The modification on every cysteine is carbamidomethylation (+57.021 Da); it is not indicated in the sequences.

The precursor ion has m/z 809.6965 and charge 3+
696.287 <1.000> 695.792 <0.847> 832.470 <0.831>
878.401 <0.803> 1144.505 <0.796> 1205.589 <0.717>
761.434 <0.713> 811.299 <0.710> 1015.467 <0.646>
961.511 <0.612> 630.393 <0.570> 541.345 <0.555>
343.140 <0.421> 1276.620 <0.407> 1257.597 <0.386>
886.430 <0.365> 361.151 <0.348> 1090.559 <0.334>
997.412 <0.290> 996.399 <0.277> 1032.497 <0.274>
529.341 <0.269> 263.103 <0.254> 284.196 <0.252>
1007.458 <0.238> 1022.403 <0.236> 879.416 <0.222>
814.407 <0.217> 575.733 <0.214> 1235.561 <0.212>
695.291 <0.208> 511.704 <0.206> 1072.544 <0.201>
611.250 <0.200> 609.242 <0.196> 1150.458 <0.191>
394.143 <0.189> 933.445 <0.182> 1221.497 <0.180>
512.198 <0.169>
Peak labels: 696.29 (b6) | 832.47 (y7) | 1205.59 (y10) | 761.43 (y6) | 811.30 (b7) | 961.51 (y8) | 630.39 (y5) | 343.14 (int(MTQ-H2O)) | 1276.62 (y11) | 361.15 (int(MTQ)) | 1090.56 (y9) | 529.34 (y4) | 1022.40 (b9) | 575.73 (b10 2+) | 511.70 (b9 2+) | 1072.54 (y9-H2O) | 611.25 (b11 2+) | 609.24 (int(PHMQD)) | 1150.46 (b10) | 1221.50 (b11)
Matches:
1. DSPHMQDPNQADEEAMTQIIR isolated at M+1	0.90
Mods: none
Molecular formula: C98H156N30O38S2
Intensity explained: 54%
Cleavages seen: 11 of 20
Order not shown by the fragments: D1-Q6, P8-N9, Q18-R21

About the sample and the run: Sample: Homo sapiens. Proteins were cut into peptides with trypsin. The technique used to fragment the peptides was HCD.